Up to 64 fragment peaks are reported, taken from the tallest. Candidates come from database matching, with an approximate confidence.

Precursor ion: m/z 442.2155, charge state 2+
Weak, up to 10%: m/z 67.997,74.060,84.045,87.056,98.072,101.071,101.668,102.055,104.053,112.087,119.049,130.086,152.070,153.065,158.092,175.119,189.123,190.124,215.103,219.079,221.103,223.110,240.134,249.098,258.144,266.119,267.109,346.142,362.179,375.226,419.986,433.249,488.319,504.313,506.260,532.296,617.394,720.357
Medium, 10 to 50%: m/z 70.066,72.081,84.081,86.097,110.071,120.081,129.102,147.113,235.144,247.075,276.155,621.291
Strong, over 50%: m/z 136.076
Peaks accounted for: 72.081 immonium V; 84.045 immonium E-H2O; 84.081 immonium K-NH3; 102.055 immonium E; 104.053 immonium M; 129.102 y1-H2O; 130.086 y1-NH3; 136.076 immonium Y; 147.113 y1; 215.103 VD internal; 219.079 DM-CO internal; 235.144 a2; 247.075 DM internal; 258.144 y2-H2O; 276.155 y2; 346.142 VDM internal; 375.226 y3; 506.260 y4; 621.291 y5; 720.357 y6
Likeliest peptide: YVDMVEK, probability 0.99
PTMs: none
Elemental formula: C39H62N8O13S
Calculated mass: 882.4157 Da
Precursor mass error: +0.8 ppm
Intensity explained: 68%
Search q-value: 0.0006
Order not shown by the fragments: none

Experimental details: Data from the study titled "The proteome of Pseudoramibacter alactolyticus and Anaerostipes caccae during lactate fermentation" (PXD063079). Species listed for the study: Anaerostipes caccae and Pseudoramibacter alactolyticus. Proteomics of the chain-elongating bacteria Pseudoramibacter alactolyticus and Anaerostipes caccae grown on lactate with added acetate. For P. alactolyticus, the effect of leaving out acetate on the soluble proteome was also tested by comparing cultures grown on lactate with and without acetate. The sample: material: cells; time: mid-exponential phase. Digestion protease: trypsin. Mass spectrometer: Q Exactive. Fragmentation method: HCD.